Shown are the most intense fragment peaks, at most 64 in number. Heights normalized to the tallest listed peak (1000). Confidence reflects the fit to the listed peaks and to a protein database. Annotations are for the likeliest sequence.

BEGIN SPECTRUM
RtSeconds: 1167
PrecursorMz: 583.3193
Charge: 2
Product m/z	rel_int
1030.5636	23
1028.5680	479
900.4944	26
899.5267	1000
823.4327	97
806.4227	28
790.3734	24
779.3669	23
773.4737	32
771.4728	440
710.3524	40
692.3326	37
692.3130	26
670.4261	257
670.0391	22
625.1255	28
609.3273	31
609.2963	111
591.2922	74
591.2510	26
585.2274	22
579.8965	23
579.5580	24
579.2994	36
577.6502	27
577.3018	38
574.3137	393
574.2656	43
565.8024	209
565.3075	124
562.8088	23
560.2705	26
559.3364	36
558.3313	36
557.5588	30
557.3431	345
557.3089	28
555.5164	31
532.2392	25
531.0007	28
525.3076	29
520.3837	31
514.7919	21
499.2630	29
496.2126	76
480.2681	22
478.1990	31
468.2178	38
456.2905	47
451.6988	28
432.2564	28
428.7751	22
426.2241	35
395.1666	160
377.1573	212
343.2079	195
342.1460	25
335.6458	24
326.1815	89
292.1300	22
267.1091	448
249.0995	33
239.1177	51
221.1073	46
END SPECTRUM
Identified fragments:
- y3, 343.2079
- y4, 456.2905
- y5, 557.3431
- y6, 670.4261
- y7, 771.4728
- y8, 899.5267
- y9, 1028.5680
- y9 2+, 514.7919
- b2, 267.1091
- b3, 395.1666
- b4, 496.2126
- b5, 609.2963
- b6, 710.3524
- b7, 823.4327
- y3-NH3, 326.1815
- b2-H2O, 249.0995
- b3-H2O, 377.1573
- b4-H2O, 478.1990
- b5-H2O, 591.2922
- b6-H2O, 692.3326
- a2, 239.1177
- a4, 468.2178
- precursor-H2O 2+, 574.3137
Assignment: HQ[+0.9840]QTITIPAR (almost certain, 99%)
Precursor error: -0.9 ppm
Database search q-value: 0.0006
Observed mass: 1164.624 Da
Residues the ladder does not order: P8-R10

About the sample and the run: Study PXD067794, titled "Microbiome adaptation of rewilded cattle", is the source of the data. The sample derives from Bos taurus. The sample: material: feces; setting: rewilded free-ranging herd, forest and coastal foraging; extract: microbial cell protein, in-gel tryptic digest. The digest was prepared with trypsin. Data acquired on timsTOF Pro.